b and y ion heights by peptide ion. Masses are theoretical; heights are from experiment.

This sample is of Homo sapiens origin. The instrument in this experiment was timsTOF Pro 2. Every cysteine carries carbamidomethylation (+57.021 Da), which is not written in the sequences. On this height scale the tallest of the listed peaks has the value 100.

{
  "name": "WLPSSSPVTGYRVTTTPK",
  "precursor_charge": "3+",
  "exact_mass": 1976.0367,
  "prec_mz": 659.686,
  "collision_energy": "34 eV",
  "peak_list": [[244.17,92,"y2"],[345.21,75,"y3"],[511.79,57,"y9²⁺"],[547.31,41,"y5"],[611.84,47,"y11²⁺"],[646.38,92,"y6"],[658.32,53,"b6"],[660.37,100,"y12²⁺"],[703.89,47,"y13²⁺"],[747.40,63,"y14²⁺"],[790.92,22,"y15²⁺"],[802.48,29,"y7"],[839.44,75,"y16²⁺"],[965.54,25,"y8"],[1012.51,71,"b10"],[1022.56,80,"y9"],[1319.73,29,"y12"],[1493.80,47,"y14"]]
}

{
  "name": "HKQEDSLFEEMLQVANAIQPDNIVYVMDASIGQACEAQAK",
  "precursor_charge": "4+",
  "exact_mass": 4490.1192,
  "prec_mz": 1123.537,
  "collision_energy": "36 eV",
  "peak_list": [[346.21,46,"y3"],[417.25,100,"y4"],[453.21,8,"y8²⁺"],[523.26,43,"b4"],[538.26,35,"y10²⁺"],[546.29,36,"y5"],[638.29,8,"b5"],[687.80,17,"b11²⁺"],[706.32,28,"y6"],[740.33,26,"y14²⁺"],[744.35,7,"b12²⁺"],[777.36,20,"y7"],[808.37,26,"b13²⁺"],[857.91,28,"b14²⁺"],[871.40,52,"y16²⁺"],[893.43,38,"b15²⁺"],[905.41,16,"y8"],[950.45,38,"b16²⁺"],[962.44,43,"y9"],[985.97,16,"b17²⁺"],[1042.51,16,"b18²⁺"],[1075.52,33,"y10"],[1092.01,8,"y20²⁺"],[1106.54,9,"b19²⁺"],[1140.54,35,"y21²⁺"],[1162.55,8,"y11"],[1204.56,21,"y22²⁺"],[1348.62,8,"y13"],[1353.65,8,"y25²⁺"],[1375.68,17,"b24²⁺"],[1457.21,33,"b25²⁺"],[1572.26,16,"b27²⁺"],[1629.78,9,"b28²⁺"]]
}

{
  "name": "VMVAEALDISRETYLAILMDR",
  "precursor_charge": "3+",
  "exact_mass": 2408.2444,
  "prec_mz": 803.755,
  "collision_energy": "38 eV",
  "peak_list": [[231.12,74,"b2"],[330.18,100,"b3"],[401.22,61,"b4"],[421.19,29,"y3"],[530.26,37,"b5"],[534.27,45,"y4"],[548.30,15,"y9²⁺"],[601.30,54,"b6"],[647.35,38,"y5"],[657.84,44,"b12²⁺"],[690.87,62,"y11²⁺"],[714.39,28,"b7"],[718.39,52,"y6"],[734.38,26,"y12²⁺"],[790.93,52,"y13²⁺"],[831.48,46,"y7"],[848.44,29,"y14²⁺"],[904.98,82,"y15²⁺"],[940.50,61,"y16²⁺"],[942.50,63,"b9"],[994.54,39,"y8"],[1005.02,94,"y17²⁺"],[1040.54,67,"y18²⁺"],[1090.07,87,"y19²⁺"],[1155.60,61,"y20²⁺"],[1185.63,60,"b11"],[1224.63,12,"y10"]]
}

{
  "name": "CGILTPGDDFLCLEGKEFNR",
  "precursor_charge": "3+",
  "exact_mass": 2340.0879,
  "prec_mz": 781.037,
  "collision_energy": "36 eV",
  "peak_list": [[331.14,100,"b3"],[436.23,35,"y3"],[440.22,44,"y7²⁺"],[444.23,38,"b4"],[545.28,40,"b5"],[565.27,22,"y4"],[633.32,66,"y10²⁺"],[706.85,79,"y11²⁺"],[750.39,8,"y6"],[850.39,17,"y14²⁺"],[879.43,8,"y7"],[898.92,89,"y15²⁺"],[949.44,49,"y16²⁺"],[992.52,8,"y8"],[1005.98,24,"y17²⁺"],[1152.55,8,"y9"],[1265.63,8,"y10"],[1349.59,8,"b12"]]
}

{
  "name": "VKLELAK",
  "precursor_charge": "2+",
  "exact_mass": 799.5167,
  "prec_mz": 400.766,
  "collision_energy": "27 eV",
  "peak_list": [[218.15,50,"y2"],[331.23,34,"y3"],[341.25,19,"b3"],[460.28,29,"y4"],[470.30,17,"b4"],[573.36,100,"y5"],[654.42,21,"b6"],[701.46,28,"y6"]]
}

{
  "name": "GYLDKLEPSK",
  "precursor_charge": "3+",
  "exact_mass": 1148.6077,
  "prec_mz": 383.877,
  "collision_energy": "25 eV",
  "peak_list": [[234.14,38,"y2"],[331.20,100,"y3"],[408.73,29,"y7²⁺"],[460.24,32,"y4"],[573.32,43,"y5"],[690.38,17,"b6"],[701.42,15,"y6"],[816.45,7,"y7"]]
}

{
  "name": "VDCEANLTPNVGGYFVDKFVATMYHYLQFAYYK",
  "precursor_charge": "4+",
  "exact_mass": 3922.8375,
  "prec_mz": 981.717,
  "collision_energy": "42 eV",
  "peak_list": [[310.18,44,"y2"],[375.13,29,"b3"],[473.24,23,"y3"],[504.18,22,"b4"],[544.28,68,"y4"],[575.21,100,"b5"],[616.81,33,"y9²⁺"],[689.26,19,"b6"],[691.34,22,"y5"],[698.34,55,"y10²⁺"],[763.86,75,"y11²⁺"],[802.34,54,"b7"],[814.38,23,"y12²⁺"],[819.40,11,"y6"],[849.90,20,"y13²⁺"],[903.39,43,"b8"],[972.97,57,"y15²⁺"],[1000.44,10,"b9"],[1037.02,43,"y16²⁺"],[1094.53,62,"y17²⁺"],[1095.55,38,"y8"],[1144.07,20,"y18²⁺"],[1217.60,12,"y19²⁺"],[1232.61,10,"y9"],[1356.15,51,"y22²⁺"],[1395.67,40,"y10"],[1405.69,9,"y23²⁺"],[1462.71,9,"y24²⁺"],[1496.69,49,"b26²⁺"],[1511.24,51,"y25²⁺"],[1561.76,11,"y26²⁺"]]
}

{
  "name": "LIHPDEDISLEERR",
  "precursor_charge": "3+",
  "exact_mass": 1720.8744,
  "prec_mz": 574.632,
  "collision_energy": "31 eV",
  "peak_list": [[331.22,14,"y2"],[364.23,3,"b3"],[451.76,32,"y7²⁺"],[460.26,11,"y3"],[509.27,6,"y8²⁺"],[573.79,27,"y9²⁺"],[589.31,4,"y4"],[631.30,11,"y10²⁺"],[631.82,12,"b11²⁺"],[679.83,100,"y11²⁺"],[748.36,5,"y12²⁺"],[789.42,21,"y6"],[820.38,12,"b7"],[902.51,13,"y7"],[933.47,7,"b8"],[1146.57,4,"y9"],[1261.60,3,"y10"],[1262.63,3,"b11"],[1391.67,3,"b12"]]
}

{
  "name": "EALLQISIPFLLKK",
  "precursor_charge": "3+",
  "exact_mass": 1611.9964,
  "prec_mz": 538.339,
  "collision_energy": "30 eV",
  "peak_list": [[275.21,71,"y2"],[314.17,100,"b3"],[501.38,40,"y4"],[555.31,18,"b5"],[648.44,48,"y5"],[706.97,17,"y12²⁺"],[745.50,88,"y6"],[945.61,100,"y8"],[1058.70,46,"y9"]]
}

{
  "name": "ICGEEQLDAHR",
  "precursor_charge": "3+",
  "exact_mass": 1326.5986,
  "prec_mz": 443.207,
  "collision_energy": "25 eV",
  "peak_list": [[312.18,15,"y2"],[331.14,100,"b3"],[383.21,51,"y3"],[460.19,55,"b4"],[498.24,13,"y4"],[499.24,33,"y8²⁺"],[607.76,35,"y10²⁺"],[611.33,86,"y5"],[739.38,28,"y6"],[868.43,17,"y7"]]
}